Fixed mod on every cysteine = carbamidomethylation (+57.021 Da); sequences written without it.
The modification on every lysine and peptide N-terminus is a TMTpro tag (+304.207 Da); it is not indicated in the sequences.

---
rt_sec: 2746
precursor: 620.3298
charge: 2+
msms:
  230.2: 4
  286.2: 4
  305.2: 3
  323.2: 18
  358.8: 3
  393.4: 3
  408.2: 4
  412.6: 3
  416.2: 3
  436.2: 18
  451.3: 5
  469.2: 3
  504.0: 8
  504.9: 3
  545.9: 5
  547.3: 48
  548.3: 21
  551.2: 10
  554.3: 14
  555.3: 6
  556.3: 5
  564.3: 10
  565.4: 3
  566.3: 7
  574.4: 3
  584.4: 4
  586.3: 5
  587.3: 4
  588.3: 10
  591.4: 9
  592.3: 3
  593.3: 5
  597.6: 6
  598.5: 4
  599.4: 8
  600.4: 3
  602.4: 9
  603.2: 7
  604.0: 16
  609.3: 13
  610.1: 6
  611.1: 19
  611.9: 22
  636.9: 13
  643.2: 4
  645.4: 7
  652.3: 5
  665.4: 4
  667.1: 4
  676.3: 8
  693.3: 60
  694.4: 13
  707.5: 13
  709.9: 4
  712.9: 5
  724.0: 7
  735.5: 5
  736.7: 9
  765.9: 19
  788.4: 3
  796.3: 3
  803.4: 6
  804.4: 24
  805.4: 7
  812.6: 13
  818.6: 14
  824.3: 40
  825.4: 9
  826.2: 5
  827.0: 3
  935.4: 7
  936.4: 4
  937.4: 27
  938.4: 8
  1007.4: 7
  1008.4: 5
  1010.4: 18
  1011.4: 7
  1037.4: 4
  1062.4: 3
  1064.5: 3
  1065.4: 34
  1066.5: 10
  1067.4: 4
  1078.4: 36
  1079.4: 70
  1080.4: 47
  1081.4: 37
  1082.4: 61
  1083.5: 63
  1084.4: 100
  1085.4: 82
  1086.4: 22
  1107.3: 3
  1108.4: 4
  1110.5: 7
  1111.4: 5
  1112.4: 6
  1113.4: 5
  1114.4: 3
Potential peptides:
1. MQEMLQR | 99%
Modified residues: only the fixed ones | Formula: C45[13C]7H91N13[15N]2O15S2 | Calculated mass: 1238.6436 Da | Error: +1.2 ppm | Explained intensity: 28% | Cleavages seen: 6 of 6 | Protein match: Septin-5 (SEPTIN5, Q99719) | Protein positions: 355-361 | Organism: Homo sapiens | Order taken from the database: none
Annotated peaks: 416.2 [y_3] | 547.3 [y_4] | 804.4 [y_6] | 436.2 [b_1] | 564.3 [b_2] | 693.3 [b_3] | 824.3 [b_4] | 937.4 [b_5] | 1065.4 [b_6] | 286.2 [y_2-17] | 408.2 [a_1] | 665.4 [a_3] | 796.3 [a_4] | 676.3 [y_5 or b_3-17] | 611.1 [parent-18^2+] | 548.3 [y_4 M+1] | 565.4 [b_2 M+1] | 694.4 [b_3 M+1] | 805.4 [y_6 M+1] | 825.4 [b_4 M+1] | 938.4 [b_5 M+1] | 1066.5 [b_6 M+1]

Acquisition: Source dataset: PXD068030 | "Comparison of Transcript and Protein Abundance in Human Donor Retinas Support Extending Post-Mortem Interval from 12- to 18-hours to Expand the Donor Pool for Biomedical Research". The sample comes from Homo sapiens. Sample conditions: material: retina (macular punch inferior to fovea); mixed in multiplex: post-mortem interval 12 h and 18 h, 7 donors; fraction: high pH fraction 23% acetonitrile. Proteolysis was carried out with trypsin. Acquired on Orbitrap Eclipse with CID. Fragment m/z values are accurate only to about 0.5.